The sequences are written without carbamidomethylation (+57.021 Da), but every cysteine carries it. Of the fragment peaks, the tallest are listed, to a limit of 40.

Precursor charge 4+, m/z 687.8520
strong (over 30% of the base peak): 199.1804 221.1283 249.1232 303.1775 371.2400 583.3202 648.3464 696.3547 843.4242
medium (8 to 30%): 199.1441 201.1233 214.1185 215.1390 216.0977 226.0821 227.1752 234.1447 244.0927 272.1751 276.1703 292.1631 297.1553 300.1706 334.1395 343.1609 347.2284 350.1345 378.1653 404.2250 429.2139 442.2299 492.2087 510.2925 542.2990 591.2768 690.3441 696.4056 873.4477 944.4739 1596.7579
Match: TFENVVVAFKPESLENTFGEYISK
Confidence in the match: 90%
Modifications: none
Precursor mass error: +3.4 ppm
Share of listed intensity explained: 43%
Bond coverage: 11 of 23
From protein: 2,3-bisphosphoglycerate-independent phosphoglycerate mutase (gpmI, A3DBQ2)
Organism: Acetivibrio thermocellus
Stretches of unproven order: T1-F2, V7-N16, G19-E20, S23-K24
Explained peaks: y2+ 234.14; y3+ 347.23; y4+ 510.29; y6+ 696.35; y7+ 843.42; y8+ 944.47; b2+ 249.12; b3+ 378.17; b4+ 492.21; b5+ 591.28; b6+ 690.34; a2+ 221.13; int FGE 334.14; int ENV 343.16; int GEY 350.13; int ENVV 442.23

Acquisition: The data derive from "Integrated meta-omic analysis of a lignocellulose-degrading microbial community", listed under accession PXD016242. Cells separated from substrate by centrifugation, bead-beating lysis, SDS-PAGE with each lane cut into 16 slices, in-gel trypsin digestion, C18 desalting; nanoLC-MS/MS on Q Exactive, 90 min gradient, data-dependent top-10, label-free quantification. Conditions of this sample: organism: SEM1b microbial consortium (Ruminiclostridium thermocellum, Coprothermobacter proteolyticus, Methanothermobacter thermautotrophicus and others); material: cells from culture; medium: spruce cellulose medium; time: 23 h. Cleaved with trypsin. Spectra from Q Exactive, fragmentation method HCD.